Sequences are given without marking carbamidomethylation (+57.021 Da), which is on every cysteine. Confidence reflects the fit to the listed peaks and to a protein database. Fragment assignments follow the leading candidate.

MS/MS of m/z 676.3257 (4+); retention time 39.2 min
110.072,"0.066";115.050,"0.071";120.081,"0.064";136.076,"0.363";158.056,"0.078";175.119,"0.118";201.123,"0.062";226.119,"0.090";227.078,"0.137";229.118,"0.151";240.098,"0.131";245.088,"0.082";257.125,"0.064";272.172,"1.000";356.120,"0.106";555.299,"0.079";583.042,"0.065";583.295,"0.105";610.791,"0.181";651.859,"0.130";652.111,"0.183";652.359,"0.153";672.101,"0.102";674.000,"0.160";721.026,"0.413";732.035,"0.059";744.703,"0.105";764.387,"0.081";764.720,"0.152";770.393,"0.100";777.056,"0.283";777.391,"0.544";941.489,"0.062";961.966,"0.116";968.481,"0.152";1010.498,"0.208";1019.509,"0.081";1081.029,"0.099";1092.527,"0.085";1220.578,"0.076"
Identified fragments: 175.12 = y1 +R | 1220.58 = y10 | 610.79 = y10^2 | 968.48 = y16^2 | 1081.03 = y18^2 +PQ | 721.03 = y18^3 | 744.70 = y19^3 +A | 777.06 = y20^3 +P | 583.04 = y20^4 | 158.06 = b1 +[+43.0058]-N | 245.09 = b2 +S | 227.08 = b2-H2O | 356.12 = b3-H2O | 110.07 = H immonium | 136.08 = Y immonium | 583.30 = y20^4 M+1 | 777.39 = y20^3 M+1
First choice: [+43.0058]-NSEPAPQPHRPLDPLTMHSTYDR
Confidence: 90%
Molecular formula: C115H176N36O38S
Monoisotopic mass: 2701.2667 Da
Precursor mass error: +2.6 ppm
Intensity explained: 47%
Backbone bonds with an ion: 8 of 22

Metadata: Source organism: Homo sapiens. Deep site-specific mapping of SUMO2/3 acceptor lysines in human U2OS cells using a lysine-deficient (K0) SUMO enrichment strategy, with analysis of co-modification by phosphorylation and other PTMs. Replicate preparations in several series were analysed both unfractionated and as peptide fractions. Sample details: strain: U2OS; material: cells; method: Q Exactive HF; fraction: F4. Enzyme used for proteolysis: trypsin. Ion dissociation was performed by HCD.